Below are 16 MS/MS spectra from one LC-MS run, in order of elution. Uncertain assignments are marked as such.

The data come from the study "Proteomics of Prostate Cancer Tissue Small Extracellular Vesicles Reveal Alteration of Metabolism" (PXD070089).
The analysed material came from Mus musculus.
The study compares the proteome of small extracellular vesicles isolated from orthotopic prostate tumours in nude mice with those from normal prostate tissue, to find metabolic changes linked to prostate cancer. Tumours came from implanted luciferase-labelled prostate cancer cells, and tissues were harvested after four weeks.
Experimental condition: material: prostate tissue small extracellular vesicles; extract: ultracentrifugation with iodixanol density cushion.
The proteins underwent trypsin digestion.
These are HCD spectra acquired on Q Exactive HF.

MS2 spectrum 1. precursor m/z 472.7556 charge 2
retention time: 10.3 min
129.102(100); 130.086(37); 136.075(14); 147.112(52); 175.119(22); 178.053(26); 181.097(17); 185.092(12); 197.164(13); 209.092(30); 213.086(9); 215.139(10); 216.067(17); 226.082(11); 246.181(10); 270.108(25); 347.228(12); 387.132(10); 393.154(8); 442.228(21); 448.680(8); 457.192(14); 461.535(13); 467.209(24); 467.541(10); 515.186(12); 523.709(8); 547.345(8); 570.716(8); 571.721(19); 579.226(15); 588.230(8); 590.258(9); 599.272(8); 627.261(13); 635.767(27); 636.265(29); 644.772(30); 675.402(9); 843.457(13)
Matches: {"TE(-h2o)GGATVTVK": 0.55, "T(-h2o)EGGATVTVK": 0.35}
The doubt is over which residue is modified.
Organism: Mus musculus; Precursor neutral mass: 943.497 Da
Ions assigned (top candidate): 129.102 y1-H2O, 147.112 y1, 130.086 y1-NH3, 270.108 b3, 843.457 y9, 185.092 a2, 347.228 y3, 226.082 int(E(-h2o)GG), 246.181 y2, 213.086 b2, 675.402 y7, 547.345 y5

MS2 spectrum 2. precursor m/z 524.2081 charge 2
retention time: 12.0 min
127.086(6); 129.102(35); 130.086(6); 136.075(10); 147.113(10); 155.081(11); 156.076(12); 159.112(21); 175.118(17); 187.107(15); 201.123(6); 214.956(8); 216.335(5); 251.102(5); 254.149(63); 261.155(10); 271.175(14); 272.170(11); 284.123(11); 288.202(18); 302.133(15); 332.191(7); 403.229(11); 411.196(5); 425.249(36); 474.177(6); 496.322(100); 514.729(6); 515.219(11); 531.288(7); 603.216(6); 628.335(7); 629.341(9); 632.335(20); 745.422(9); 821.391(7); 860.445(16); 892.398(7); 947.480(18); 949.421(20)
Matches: {"EDSLESC(cam)AH": 0.65, "another sequence or form": 0.35}
Precursor neutral mass: 1046.402 Da
Ions assigned: 156.076 y1, 474.177 y4, 603.216 y5

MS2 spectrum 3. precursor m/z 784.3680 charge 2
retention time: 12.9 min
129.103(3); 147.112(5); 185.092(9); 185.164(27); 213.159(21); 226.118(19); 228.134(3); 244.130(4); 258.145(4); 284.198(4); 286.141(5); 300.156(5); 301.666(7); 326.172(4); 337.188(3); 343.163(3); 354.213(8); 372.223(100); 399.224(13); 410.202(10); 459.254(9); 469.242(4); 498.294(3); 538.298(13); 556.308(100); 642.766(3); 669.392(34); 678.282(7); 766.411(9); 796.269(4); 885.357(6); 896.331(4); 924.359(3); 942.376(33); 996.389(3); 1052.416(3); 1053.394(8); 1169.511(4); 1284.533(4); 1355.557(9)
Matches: {"VLADVQPC(cam)H(cam)DNDK": 0.20, "VLADVQPC(cam)HD(cam)NDK": 0.15, "another sequence or form": 0.65}
The doubt is over which residue is modified.
Precursor neutral mass: 1566.721 Da
Ions assigned (top candidate): 942.376 y7, 185.164 a2, 213.159 b2, 399.224 b4, 1355.557 y11, 1053.394 y8-NH3, 678.282 y11(2+), 147.112 y1, 286.141 int(ADV), 300.156 int(LAD), 284.198 b3, 244.130 y2-H2O, 796.269 int(PC(cam)H(cam)DND), 1169.511 y9, 1284.533 y10, 129.103 y1-H2O, 498.294 b5, 642.766 y10(2+), 1052.416 y8-H2O, 924.359 y7-H2O, 343.163 int(DVQ)

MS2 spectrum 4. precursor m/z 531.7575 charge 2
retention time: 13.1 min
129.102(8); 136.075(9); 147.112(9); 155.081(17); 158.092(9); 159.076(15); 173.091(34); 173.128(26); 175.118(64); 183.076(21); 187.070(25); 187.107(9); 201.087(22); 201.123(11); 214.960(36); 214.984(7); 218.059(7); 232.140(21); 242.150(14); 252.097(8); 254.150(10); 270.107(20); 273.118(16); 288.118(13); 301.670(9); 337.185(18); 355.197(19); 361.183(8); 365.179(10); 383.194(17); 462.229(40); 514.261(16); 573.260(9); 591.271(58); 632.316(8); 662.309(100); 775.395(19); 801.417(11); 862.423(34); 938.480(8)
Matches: {"EASLAETEGR": 0.99}
Bond coverage: 8 of 9; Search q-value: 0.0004; Precursor neutral mass: 1061.500 Da; Order not shown by the fragments: E1-A2
Ions assigned: 662.309 y6, 175.118 y1, 591.271 y5, 462.229 y4, 173.091 a2, 862.423 y8, 173.128 int(SL-CO), 187.070 int(EG), 201.087 b2, 232.140 y2, 183.076 b2-H2O, 270.107 b3-H2O, 775.395 y7, 383.194 b4-H2O, 159.076 int(AS), 288.118 b3, 201.123 int(SL), 573.260 y5-H2O, 158.092 y1-NH3, 361.183 y3

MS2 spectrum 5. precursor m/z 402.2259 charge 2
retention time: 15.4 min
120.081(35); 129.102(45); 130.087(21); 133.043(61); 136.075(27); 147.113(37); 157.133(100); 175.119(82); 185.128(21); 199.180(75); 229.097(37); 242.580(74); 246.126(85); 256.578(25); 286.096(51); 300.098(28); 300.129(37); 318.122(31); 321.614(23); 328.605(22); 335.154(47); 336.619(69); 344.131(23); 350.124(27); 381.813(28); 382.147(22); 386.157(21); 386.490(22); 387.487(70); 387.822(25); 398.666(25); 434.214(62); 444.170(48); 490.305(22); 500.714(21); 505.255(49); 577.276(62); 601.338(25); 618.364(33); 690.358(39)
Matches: {"LLNNAMK": 0.70, "another sequence or form": 0.30}
Precursor neutral mass: 802.437 Da
Ions assigned: 199.180 a2, 577.276 y5, 129.102 y1-H2O, 690.358 y6, 147.113 y1, 130.087 y1-NH3

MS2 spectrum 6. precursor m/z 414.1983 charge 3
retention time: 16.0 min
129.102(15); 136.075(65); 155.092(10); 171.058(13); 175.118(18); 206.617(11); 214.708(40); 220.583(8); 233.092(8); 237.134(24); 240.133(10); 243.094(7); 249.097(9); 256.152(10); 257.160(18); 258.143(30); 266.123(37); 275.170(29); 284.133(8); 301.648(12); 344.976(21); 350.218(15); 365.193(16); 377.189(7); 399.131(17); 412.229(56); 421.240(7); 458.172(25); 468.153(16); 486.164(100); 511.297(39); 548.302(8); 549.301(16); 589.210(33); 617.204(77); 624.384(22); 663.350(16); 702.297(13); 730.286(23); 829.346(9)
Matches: {"M(ox)PD(-h2o)GSMLVHQK": 0.45, "M(ox)PDGS(-h2o)MLVHQK": 0.35, "another sequence or form": 0.20}
The doubt is over which residue is modified.
Precursor neutral mass: 1239.573 Da
Ions assigned (top candidate): 486.164 b5, 617.204 b6, 412.229 y3, 511.297 y4, 266.123 int(HQ), 589.210 a6, 258.143 y2-NH3, 275.170 y2, 237.134 int(VH), 730.286 b7, 624.384 y5, 257.160 y2-H2O, 399.131 b4, 365.193 int(VHQ), 468.153 b5-H2O, 350.218 int(LVH), 129.102 y1-H2O, 206.617 y3(2+), 256.152 y4(2+), 829.346 b8

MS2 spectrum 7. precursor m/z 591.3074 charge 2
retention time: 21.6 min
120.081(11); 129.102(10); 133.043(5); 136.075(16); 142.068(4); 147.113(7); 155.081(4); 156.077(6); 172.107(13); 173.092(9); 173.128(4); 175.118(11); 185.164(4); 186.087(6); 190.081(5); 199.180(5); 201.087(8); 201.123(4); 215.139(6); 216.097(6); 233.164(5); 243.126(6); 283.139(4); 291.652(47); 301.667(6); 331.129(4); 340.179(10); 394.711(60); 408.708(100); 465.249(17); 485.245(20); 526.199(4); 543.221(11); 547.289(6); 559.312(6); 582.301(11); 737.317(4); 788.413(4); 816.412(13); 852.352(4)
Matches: {"RQEAPPHIFS": 0.90}
Bond coverage: 5 of 9; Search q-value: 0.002; Precursor neutral mass: 1180.600 Da; Order not shown by the fragments: R1-A4, F9-S10
Ions assigned: 408.708 b7(2+), 291.652 b5(2+), 485.245 b4, 465.249 b8(2+), 816.412 b7, 582.301 b5, 120.081 imm F, 340.179 b6(2+), 173.092 int(EA-CO), 201.087 int(EA), 788.413 a7, 283.139 b5-NH3(2+)

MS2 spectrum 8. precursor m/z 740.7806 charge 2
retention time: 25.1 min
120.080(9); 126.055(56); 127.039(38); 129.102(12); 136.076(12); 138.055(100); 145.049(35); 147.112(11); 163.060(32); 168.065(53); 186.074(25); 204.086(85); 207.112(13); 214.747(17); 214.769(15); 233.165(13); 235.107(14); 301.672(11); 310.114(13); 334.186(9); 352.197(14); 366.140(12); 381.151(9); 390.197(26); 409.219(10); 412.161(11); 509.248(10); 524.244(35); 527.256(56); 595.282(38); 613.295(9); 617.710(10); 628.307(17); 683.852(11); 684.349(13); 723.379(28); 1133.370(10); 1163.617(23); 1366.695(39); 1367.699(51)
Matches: {"AYIEC(cam)AYDC(cam)C(cam)R": 0.25, "another sequence or form": 0.75}
Precursor neutral mass: 1479.547 Da
Ions assigned: 235.107 b2, 207.112 a2, 136.076 imm Y, 1133.370 y8

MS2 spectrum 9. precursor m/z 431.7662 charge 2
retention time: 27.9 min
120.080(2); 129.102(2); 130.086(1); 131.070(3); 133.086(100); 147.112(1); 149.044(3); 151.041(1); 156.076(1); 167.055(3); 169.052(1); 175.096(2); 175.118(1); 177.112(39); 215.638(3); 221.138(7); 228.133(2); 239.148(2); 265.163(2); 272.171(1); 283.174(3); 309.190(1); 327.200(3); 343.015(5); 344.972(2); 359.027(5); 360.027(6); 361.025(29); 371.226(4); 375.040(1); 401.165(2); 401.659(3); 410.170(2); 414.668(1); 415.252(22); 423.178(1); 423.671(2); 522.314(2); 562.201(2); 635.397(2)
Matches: {"VQIHIPR": 0.45, "another sequence or form": 0.55}
Precursor neutral mass: 861.518 Da
Ions assigned: 522.314 y4, 228.133 b2, 635.397 y5, 175.118 y1, 272.171 y2

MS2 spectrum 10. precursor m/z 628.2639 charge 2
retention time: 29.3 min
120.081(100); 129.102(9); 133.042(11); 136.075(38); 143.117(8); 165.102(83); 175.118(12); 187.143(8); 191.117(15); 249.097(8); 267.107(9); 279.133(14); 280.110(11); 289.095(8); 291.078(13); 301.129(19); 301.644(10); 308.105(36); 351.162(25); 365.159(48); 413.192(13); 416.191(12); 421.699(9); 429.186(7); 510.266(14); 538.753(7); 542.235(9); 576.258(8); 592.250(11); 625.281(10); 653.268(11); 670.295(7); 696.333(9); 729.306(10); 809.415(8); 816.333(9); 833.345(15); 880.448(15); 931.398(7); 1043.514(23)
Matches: {"FC(cam)QEFQHYP": 0.45, "another sequence or form": 0.55}
Precursor neutral mass: 1254.513 Da
Ions assigned: 120.081 imm F, 136.075 imm Y, 308.105 b2, 279.133 y2, 413.192 int(FQH), 416.191 y3, 280.110 a2, 133.042 imm C(cam), 542.235 int(EFQH), 576.258 int(FQHY), 429.186 int(QHY), 931.398 y7-NH3

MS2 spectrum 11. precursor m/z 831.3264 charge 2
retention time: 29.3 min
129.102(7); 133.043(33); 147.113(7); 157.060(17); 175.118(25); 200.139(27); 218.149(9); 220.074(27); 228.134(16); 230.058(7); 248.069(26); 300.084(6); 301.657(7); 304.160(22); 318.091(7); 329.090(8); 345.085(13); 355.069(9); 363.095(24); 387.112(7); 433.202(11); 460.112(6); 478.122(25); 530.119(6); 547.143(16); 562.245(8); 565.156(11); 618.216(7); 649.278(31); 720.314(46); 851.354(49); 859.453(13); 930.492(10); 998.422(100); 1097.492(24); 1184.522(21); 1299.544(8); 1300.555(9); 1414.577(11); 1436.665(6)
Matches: {"C(cam)SDDSVFMASEEER": 0.99}
Bond coverage: 12 of 13; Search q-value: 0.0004; Organism: Mus musculus; Precursor neutral mass: 1660.638 Da; Order not shown by the fragments: C1-S2
Ions assigned: 998.422 y8, 851.354 y7, 720.314 y6, 133.043 a1, 649.278 y5, 220.074 a2, 248.069 b2, 175.118 y1, 478.122 b4, 1097.492 y9, 363.095 b3, 304.160 y2, 1184.522 y10, 547.143 b5-H2O, 345.085 b3-H2O, 433.202 y3, 1414.577 y12, 565.156 b5, 1300.555 y11+i, 1299.544 y11, 562.245 y4, 318.091 int(SDD), 230.058 b2-H2O, 300.084 int(SDD-H2O), 460.112 b4-H2O

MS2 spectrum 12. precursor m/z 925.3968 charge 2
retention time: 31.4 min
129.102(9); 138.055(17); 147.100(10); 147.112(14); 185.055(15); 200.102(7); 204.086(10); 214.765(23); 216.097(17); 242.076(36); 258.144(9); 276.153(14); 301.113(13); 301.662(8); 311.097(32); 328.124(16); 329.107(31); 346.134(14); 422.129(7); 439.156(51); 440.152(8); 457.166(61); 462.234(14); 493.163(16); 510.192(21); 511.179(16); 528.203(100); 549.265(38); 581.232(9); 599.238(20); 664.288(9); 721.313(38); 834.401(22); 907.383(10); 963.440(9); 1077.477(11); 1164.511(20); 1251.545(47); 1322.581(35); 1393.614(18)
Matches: {"S(-h2o)DGSQAASSNELGDSWEK": 0.45, "SD(-h2o)GSQAASSNELGDSWEK": 0.45}
The doubt is over which residue is modified.
Organism: Mus musculus; Precursor neutral mass: 1848.779 Da
Ions assigned (top candidate): 528.203 b6, 457.166 b5, 439.156 b5-H2O, 1251.545 y11, 721.313 y6, 549.265 y4, 242.076 b3, 1322.581 y12, 311.097 b4-H2O, 329.107 b4, 834.401 y7, 510.192 b6-H2O, 1164.511 y10, 599.238 b7, 1393.614 y13, 216.097 int(SQ), 511.179 b6-NH3, 185.055 b2, 276.153 y2, 462.234 y3, 147.112 y1, 301.113 a4, 1077.477 y9, 258.144 y2-H2O, 129.102 y1-H2O, 664.288 y5, 581.232 b7-H2O, 963.440 y8, 200.102 int(QA)

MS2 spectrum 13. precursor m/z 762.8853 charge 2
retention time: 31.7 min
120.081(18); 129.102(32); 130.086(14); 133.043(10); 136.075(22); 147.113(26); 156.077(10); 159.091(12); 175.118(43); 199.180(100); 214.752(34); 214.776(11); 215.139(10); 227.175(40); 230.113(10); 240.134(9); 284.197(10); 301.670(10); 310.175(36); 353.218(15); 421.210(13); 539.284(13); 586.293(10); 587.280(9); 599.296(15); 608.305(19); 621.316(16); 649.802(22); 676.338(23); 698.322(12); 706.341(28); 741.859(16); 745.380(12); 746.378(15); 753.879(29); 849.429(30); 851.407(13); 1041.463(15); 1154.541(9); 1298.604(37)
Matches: {"LLGSIDIDHTQYK, carrying a sodium ion in place of a proton (+21.982 Da) at an undetermined site": 0.90}
Precursor neutral mass: 1523.756 Da
Ions assigned: 199.180 a2, 227.175 b2, 1298.604 y11, 310.175 y2, 129.102 y1-H2O, 849.429 b8, 753.879 precursor-H2O(2+), 706.341 y12(2+), 147.113 y1, 676.338 y5, 136.075 imm Y, 649.802 y11(2+), 608.305 b11(2+), 621.316 b6, 353.218 b4-H2O, 1041.463 y8, 599.296 b11-H2O(2+), 130.086 y1-NH3, 539.284 y4, 421.210 y3-NH3, 230.113 int(TQ), 284.197 b3, 1154.541 y9

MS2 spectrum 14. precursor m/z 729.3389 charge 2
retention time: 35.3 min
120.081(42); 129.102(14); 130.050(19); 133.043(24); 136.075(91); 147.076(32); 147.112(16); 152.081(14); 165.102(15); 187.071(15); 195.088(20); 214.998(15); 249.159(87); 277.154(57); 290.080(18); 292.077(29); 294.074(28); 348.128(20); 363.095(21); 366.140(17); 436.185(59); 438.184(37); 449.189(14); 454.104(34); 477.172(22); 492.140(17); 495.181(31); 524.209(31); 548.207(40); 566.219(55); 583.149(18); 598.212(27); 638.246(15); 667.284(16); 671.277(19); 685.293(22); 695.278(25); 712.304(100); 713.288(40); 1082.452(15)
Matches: {"YLVNYDENNWK": 0.60, "another sequence or form": 0.40}
Precursor neutral mass: 1456.663 Da
Ions assigned: 136.075 imm Y, 249.159 a2, 277.154 b2, 147.112 y1, 1082.452 y8, 129.102 y1-H2O

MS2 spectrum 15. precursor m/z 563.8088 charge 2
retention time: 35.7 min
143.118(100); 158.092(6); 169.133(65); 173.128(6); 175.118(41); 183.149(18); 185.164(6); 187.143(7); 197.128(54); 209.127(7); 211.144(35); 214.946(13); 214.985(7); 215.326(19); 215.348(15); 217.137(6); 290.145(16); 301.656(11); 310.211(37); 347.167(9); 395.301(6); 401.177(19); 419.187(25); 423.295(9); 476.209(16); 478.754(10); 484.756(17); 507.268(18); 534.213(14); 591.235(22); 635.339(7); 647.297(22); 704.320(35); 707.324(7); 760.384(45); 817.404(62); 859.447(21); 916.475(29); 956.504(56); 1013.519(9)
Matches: {"LPVLLD(cam)EDR": 0.55, "LPVLLDE(cam)DR": 0.10, "LPVLLDED(cam)R": 0.05, "another sequence or form": 0.30}
The doubt is over which residue is modified.
Precursor neutral mass: 1125.603 Da
Ions assigned (top candidate): 169.133 int(PV-CO), 817.404 y6, 197.128 int(PV), 175.118 y1, 310.211 b3, 704.320 y5, 211.144 b2, 916.475 y7, 419.187 y3, 591.235 y4, 401.177 y3-H2O, 507.268 y8(2+), 183.149 a2, 290.145 y2, 423.295 b4, 1013.519 y8, 395.301 a4, 158.092 y1-NH3

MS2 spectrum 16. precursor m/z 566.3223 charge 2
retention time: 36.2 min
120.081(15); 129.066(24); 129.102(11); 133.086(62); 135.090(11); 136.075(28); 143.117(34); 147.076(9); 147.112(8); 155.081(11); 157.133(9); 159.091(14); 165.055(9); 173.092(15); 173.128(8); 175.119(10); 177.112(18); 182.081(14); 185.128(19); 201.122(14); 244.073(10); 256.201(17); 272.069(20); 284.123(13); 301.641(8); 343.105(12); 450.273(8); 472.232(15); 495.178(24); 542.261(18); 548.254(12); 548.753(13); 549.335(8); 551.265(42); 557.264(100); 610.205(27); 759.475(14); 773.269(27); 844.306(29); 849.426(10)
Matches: {"ATEAPLVFVGK": 0.90}
Bond coverage: 5 of 10; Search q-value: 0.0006; Organism: Mus musculus; Precursor neutral mass: 1130.630 Da; Order not shown by the fragments: A1-T2, E3-A4, P5-L6, F8-G10
Ions assigned: 120.081 imm F, 173.092 b2, 759.475 y7, 284.123 b3-H2O, 155.081 b2-H2O, 129.102 y1-H2O, 549.335 y5, 450.273 y4, 147.112 y1